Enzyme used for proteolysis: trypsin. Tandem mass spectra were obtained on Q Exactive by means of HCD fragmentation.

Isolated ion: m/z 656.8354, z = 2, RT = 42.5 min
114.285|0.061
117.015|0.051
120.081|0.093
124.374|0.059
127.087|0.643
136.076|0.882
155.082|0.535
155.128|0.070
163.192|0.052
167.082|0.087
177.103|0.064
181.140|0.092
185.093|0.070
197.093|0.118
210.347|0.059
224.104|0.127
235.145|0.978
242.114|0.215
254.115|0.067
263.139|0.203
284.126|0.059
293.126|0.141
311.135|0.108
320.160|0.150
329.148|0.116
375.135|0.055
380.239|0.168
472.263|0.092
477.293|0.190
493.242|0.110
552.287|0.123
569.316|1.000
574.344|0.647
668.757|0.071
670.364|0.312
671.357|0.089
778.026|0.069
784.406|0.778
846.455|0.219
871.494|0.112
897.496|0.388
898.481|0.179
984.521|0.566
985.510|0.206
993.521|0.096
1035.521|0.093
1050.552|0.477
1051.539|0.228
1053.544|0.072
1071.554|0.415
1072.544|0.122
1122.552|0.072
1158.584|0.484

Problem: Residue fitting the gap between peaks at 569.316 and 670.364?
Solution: The residue mass of threonine (T) is 101.048, which matches the gap of 101.048.

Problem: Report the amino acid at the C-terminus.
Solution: Residue: arginine (R).

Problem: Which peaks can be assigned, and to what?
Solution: 181.140 y1 | 472.263 y4 | 569.316 y5 | 670.364 y6 | 784.406 y7 | 897.496 y8 | 984.521 y9 | 1071.554 y10 | 1158.584 y11 | 155.082 b2 | 242.114 b3 | 329.148 b4 | 552.287 y5-NH3 | 1053.544 y10-H2O | 224.104 b3-H2O | 311.135 b4-H2O | 127.087 a2 | 167.082 internal PS-H2O | 185.093 internal PS | 120.081 immonium F

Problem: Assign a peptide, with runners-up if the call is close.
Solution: GPSSSLNTPGSFR(+6) 0.99

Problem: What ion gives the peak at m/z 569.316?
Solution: Ion: y5. m/z: 569.316. Corresponds to the last 5 residues (PGSFR), charge 1+.